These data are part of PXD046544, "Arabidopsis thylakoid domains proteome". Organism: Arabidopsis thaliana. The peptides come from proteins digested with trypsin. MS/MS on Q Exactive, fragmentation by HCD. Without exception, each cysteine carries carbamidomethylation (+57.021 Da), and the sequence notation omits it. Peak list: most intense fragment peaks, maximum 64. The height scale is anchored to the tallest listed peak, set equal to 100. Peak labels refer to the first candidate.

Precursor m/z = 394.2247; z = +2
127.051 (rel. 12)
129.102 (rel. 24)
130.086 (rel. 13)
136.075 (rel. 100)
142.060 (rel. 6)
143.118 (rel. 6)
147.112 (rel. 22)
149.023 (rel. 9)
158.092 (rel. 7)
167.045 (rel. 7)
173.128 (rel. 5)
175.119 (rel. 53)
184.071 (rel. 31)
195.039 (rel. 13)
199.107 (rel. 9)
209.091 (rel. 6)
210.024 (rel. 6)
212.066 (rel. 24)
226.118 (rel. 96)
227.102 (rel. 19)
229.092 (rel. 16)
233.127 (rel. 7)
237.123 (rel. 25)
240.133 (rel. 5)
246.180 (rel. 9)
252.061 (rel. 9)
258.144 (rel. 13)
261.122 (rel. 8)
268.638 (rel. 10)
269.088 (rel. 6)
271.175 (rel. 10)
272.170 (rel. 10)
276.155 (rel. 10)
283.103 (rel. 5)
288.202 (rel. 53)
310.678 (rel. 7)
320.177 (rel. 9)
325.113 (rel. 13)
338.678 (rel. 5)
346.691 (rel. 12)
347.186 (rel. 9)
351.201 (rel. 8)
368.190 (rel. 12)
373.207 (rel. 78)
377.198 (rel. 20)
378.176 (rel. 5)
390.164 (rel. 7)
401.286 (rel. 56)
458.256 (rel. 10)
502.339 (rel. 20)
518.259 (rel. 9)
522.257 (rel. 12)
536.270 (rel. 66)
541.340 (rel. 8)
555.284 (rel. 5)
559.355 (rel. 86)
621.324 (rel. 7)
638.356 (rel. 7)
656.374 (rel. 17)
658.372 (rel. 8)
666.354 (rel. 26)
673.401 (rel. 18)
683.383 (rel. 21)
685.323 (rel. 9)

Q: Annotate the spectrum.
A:
ion	m/z
y(1)	175.12
y(2)	288.20
y(3)	401.29
y(5)	559.36
y(6)	673.40
b(2)	229.09
y(1)-NH3	158.09
y(2)-NH3	271.18
y(5)-H2O	541.34
y(6)-NH3	656.37
b(2)-NH3	212.07
b(3)-NH3	269.09

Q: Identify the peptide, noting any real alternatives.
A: NNGTIIR, very high

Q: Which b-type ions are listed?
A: b2.

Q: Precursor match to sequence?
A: Since the calculated m/z is 394.2247, the error works out to +0.1 ppm.

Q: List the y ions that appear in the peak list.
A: y1, y2, y3, y5 and y6.